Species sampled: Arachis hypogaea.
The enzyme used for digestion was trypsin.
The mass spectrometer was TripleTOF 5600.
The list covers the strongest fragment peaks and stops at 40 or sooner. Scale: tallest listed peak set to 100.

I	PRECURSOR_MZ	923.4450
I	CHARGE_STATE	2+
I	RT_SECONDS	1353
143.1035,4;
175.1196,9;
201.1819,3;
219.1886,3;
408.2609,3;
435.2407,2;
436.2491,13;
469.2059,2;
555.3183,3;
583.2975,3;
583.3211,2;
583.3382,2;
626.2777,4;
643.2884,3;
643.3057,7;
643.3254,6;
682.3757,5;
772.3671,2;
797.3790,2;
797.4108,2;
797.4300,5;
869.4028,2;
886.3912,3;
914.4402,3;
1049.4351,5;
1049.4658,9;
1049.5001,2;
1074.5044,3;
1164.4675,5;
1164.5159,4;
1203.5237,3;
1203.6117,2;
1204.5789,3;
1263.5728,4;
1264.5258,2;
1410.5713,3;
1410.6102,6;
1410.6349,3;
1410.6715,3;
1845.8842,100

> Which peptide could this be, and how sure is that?
* [iTRAQ8plex]-MFVDYNEPQQDR (99%)

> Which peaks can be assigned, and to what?
175.1196  y1
643.3254  y5
772.3671  y6
886.3912  y7
1049.4658  y8
1263.5728  y10
1410.6349  y11
436.2491  b1
583.3211  b2
797.4108  b4
1074.5044  b6
626.2777  y5-NH3
1410.6715  b9-H2O
408.2609  a1
555.3183  a2
914.4402  p-H2O(2+)
1845.8842  p
469.2059  int. NEPQ

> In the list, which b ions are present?
b1, b2, b4 and b6.

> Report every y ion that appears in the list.
y1, y5, y6, y7, y8, y10 and y11.